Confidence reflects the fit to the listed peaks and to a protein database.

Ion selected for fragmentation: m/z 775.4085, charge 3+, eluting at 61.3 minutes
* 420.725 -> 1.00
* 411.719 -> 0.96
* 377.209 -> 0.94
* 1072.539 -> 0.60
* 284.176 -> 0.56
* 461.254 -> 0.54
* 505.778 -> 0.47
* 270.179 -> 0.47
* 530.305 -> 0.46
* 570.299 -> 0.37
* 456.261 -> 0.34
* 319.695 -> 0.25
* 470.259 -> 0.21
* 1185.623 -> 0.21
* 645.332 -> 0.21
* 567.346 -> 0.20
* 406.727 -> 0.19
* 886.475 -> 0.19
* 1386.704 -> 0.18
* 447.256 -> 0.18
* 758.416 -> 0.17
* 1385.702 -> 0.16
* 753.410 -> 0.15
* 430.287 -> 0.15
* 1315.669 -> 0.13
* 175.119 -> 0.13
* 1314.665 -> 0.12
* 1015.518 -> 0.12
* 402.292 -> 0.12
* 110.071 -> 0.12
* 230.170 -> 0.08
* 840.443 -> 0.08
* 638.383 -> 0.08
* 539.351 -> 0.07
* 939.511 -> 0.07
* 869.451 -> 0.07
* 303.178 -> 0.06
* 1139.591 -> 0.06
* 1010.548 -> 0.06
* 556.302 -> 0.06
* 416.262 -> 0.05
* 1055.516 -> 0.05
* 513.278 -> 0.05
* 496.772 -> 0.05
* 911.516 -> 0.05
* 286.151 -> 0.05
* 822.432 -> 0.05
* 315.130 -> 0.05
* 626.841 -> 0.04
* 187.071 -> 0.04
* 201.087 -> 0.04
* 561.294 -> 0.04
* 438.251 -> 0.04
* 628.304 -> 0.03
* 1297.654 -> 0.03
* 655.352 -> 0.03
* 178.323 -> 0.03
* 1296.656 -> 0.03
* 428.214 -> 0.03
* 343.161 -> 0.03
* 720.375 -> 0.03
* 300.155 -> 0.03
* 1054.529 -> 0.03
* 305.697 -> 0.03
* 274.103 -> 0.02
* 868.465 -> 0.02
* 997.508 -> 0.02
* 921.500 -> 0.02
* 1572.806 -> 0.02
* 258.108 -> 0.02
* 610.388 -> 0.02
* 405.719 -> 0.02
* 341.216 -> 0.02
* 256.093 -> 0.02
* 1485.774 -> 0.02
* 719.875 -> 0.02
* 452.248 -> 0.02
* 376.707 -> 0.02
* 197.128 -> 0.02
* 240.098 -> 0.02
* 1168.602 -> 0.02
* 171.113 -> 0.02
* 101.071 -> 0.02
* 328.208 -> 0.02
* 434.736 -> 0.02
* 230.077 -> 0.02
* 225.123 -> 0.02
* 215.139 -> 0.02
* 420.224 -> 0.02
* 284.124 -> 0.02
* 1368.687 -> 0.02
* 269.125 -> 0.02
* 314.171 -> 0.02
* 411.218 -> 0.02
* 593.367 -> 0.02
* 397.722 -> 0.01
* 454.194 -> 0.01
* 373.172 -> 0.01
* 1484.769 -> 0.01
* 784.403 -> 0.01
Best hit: (+229.16)-K(+72.02)HADSVAELGEQIDNLQR (prob. 75%) or anything else (prob. 25%)
Observed mass: 2323.204 Da
Matched peaks:
420.725 → b5(2+)
411.719 → b5-H2O(2+)
377.209 → b4(2+)
1072.539 → y9
284.176 → b2(2+)
461.254 → b6-H2O(2+)
505.778 → b7(2+)
530.305 → y4
570.299 → b8(2+)
319.695 → b3(2+)
470.259 → b6(2+)
1185.623 → y10
645.332 → y5
567.346 → b2
886.475 → y7
1386.704 → y12 iso1
758.416 → y6
1385.702 → y12
753.410 → b4
430.287 → b1
1315.669 → y11 iso1
175.119 → y1
1314.665 → y11
1015.518 → y8
402.292 → a1
110.071 → imm. H
230.170 → whole tag
840.443 → b5
638.383 → b3
539.351 → a2
939.511 → b6
869.451 → y7-NH3
303.178 → y2
1139.591 → b8
1010.548 → b7
416.262 → y3
1055.516 → y9-NH3
513.278 → y4-NH3
496.772 → b7-H2O(2+)
911.516 → a6
286.151 → y2-NH3
822.432 → b5-H2O
315.130 → int GEQ
626.841 → b9(2+)
187.071 → int AD
201.087 → int AE
561.294 → b8-H2O(2+)
628.304 → y5-NH3
1297.654 → y11-H2O iso1
655.352 → b10(2+)
1296.656 → y11-H2O
428.214 → int LGEQ
343.161 → int IDN
720.375 → b11(2+) iso1
300.155 → int VAE
1054.529 → y9-H2O
274.103 → int ADS
868.465 → y7-H2O
997.508 → y8-H2O
921.500 → b6-H2O
258.108 → int EQ
610.388 → a3
256.093 → int ADS-H2O
1485.774 → y13 iso1
719.875 → b11(2+)
240.098 → int EQ-H2O
1168.602 → y10-NH3
171.113 → int VA
101.071 → imm. Q
434.736 → y7-H2O(2+)
230.077 → int DN
1368.687 → y12-NH3
314.171 → int AEL
373.172 → int ADSV
1484.769 → y13

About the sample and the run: Sample origin: Mus musculus. The sample: strain: C57BL/6J; material: quadriceps muscle; extract: TiO2 phosphopeptide enrichment (acetyl-lysine flow-through); sex: male; mixed groups: young, aged, aged + Corylin, pooled reference. Protease used: trypsin. MS instrument: Orbitrap Fusion Lumos.